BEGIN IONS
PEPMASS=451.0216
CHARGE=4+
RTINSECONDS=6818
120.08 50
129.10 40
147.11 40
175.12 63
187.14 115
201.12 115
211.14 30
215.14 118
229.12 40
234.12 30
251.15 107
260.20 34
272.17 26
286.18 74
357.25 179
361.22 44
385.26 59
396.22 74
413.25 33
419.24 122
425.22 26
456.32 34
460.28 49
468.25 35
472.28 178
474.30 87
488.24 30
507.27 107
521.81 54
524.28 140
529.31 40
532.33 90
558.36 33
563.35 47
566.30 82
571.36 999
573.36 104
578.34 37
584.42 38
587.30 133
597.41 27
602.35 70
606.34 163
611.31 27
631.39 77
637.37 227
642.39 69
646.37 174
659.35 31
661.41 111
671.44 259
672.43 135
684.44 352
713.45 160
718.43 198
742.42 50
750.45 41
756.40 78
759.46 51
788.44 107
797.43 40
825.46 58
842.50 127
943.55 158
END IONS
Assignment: LHPALNLVTEEKVPLK (99%)
Modified residues: none
Calculated mass: 1800.0509 Da
Bond coverage: 13 of 15
Taxon: Toxoplasma gondii
Peaks accounted for:
- y1+, 147.11
- y2+, 260.20
- y3+, 357.25
- y4+, 456.32
- y5+, 584.42
- y6+, 713.45
- y7+, 842.50
- y8+, 943.55
- y8++, 472.28
- y9++, 521.81
- b2+, 251.15
- b4+, 419.24
- b5+, 532.33
- b6+, 646.37
- b7+, 759.46
- y1-H2O+, 129.10
- y7-NH3+, 825.46
- y7-NH3++, 413.25
- y13-H2O++, 718.43
- b7-NH3+, 742.42
- internal PALN, 396.22
- internal TEEK, 488.24
Probable second peptide in the scan: TLLPLVSR (2+, m/z 449.79): y1+ 175.12, b2+ 215.14, y3+ 361.22, y4+ 474.30, y5+ 571.36, y6+ 684.44

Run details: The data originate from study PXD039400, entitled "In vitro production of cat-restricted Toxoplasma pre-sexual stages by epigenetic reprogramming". The study's record names Homo sapiens and Toxoplasma gondii RH. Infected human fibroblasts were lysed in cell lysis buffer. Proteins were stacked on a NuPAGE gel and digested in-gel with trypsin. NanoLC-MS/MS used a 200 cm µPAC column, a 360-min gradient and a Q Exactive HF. Conditions of this sample: strain: RH AP2XII-1 mAID / AP2XI-2 mAID; material: infected human foreskin fibroblast cells; genotype: AP2XII-1 and AP2XI-2 conditional double knockdown (auxin-inducible degron); treatment: indole-3-acetic acid (AP2 depletion); time: 48 h; medium: DMEM with 10% fetal bovine serum. The peptides result from digestion with trypsin. What were the spectra measured on? Q Exactive HF.